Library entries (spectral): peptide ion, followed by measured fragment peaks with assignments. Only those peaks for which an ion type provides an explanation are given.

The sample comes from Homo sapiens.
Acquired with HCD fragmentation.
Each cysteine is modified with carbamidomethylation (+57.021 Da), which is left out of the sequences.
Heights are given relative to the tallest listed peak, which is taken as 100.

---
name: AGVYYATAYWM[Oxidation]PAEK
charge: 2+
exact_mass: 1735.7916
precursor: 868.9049
mz: [129.103,136.076,147.113,169.097,228.134,258.145,276.155,298.139,299.139,327.134,363.203,391.198,398.169,444.245,527.282,554.261,591.281,597.302,625.293,708.331,713.358,777.362,876.423,940.423,947.467,1011.466,1048.507,1112.509,1119.550,1183.541,1282.609,1346.616,1347.619]
relInt: [10,47,9,6,37,9,10,8,20,17,19,23,9,100,12,7,19,9,7,6,15,26,16,33,15,20,24,29,19,32,17,14,14]
label: ["y1-H2O","imm(Y)","y1","internal PA","b3","y2-H2O","y2","internal PAE","internal YY-CO","internal YY","a4","b4","internal YYA","y4","y5-CH4SO","b5","y5","a6","b6","b7-H2O","y6-CH4SO","y6","y7-CH4SO","y7","y8-CH4SO","y8","y9-CH4SO","y9","y10-CH4SO","y10","y11-CH4SO","y11","y11 isotope"]
Match probability: 99%

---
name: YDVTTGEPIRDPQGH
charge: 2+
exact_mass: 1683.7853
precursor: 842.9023
mz: [136.076,156.077,173.130,201.124,213.099,279.097,438.209,562.256,654.321,703.855,709.340,756.353,761.378,834.392,919.477,1048.520,1105.537,1132.574,1206.598,1247.584,1307.628,1308.634,1472.702,1529.740]
relInt: [29,50,6,6,48,43,88,7,26,21,10,8,8,12,100,11,52,8,46,73,13,20,12,26]
label: ["imm(Y)","y1","internal VT-CO","internal VT","y2","b2","y4","b5-H2O","y12++","y13++","y6","b14-H2O++","y14++","precursor-NH3++","y8","y9","y10","b10","y11","b11","y12","y12 isotope","b13","b14"]
Match probability: 99%

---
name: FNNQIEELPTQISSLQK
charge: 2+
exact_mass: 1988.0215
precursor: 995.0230
mz: [242.149,243.109,245.091,258.145,262.119,275.171,327.165,356.192,357.150,359.135,376.161,440.251,475.289,487.196,504.221,562.320,589.312,600.274,617.308,675.403,803.466,855.452,858.359,875.390,904.505,971.452,984.538,988.469,1001.563,1114.647,1225.687,1243.692,1354.733,1372.732,1485.819]
relInt: [10,12,4,4,21,5,7,6,6,6,9,6,8,6,21,22,6,9,10,10,5,5,7,5,4,5,5,5,100,25,4,17,8,47,18]
label: ["internal QI","internal NQ","b2-NH3","y2-NH3","b2","y2","internal PTQ","internal NQI","internal NNQ","b3-NH3","b3","internal LPTQ","y4","b4-NH3","b4","y5","a5","b5-NH3","b5","y6","y7","y15-H2O++","b7-NH3","b7","y8","b8-NH3","y9-NH3","b8","y9","y10","y11-H2O","y11","y12-H2O","y12","y13"]
Match probability: 99%